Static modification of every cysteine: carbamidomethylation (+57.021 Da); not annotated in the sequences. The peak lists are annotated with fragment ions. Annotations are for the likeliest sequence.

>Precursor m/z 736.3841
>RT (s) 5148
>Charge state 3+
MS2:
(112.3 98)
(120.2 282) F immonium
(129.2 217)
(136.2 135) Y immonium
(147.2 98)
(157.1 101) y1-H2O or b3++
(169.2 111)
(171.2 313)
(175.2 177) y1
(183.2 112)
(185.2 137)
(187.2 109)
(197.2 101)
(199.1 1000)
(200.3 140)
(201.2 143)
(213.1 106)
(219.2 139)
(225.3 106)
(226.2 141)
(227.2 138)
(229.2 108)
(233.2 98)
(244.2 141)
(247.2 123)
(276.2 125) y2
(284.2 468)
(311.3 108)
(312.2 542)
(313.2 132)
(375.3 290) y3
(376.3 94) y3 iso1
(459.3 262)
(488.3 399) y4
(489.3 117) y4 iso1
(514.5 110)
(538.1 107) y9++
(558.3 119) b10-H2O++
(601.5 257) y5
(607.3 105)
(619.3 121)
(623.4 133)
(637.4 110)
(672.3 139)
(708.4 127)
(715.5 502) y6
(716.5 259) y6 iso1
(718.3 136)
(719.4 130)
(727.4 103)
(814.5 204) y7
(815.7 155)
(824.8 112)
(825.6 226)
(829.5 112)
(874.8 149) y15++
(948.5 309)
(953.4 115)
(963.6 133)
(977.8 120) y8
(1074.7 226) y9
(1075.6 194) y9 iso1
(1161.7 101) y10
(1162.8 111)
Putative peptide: (+27.99)-NGIFVEDKDSPYVNLIVTR, 0.85
Molecular formula: C99H155N25O32; Calculated mass: 2206.1270 Da; Backbone bonds with an ion: 11 of 18; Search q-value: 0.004; Observed mass: 2206.130 Da; Order taken from the database: N1-F4, V5-D9

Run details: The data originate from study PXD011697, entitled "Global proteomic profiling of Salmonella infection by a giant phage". The sample: organism: Salmonella enterica serovar Typhimurium; material: cells; medium: M9CA medium with glucose. Digestion of the proteins employed trypsin. Recorded on Orbitrap Fusion Lumos. Fragments were measured at unit resolution, so match them within 0.5 m/z.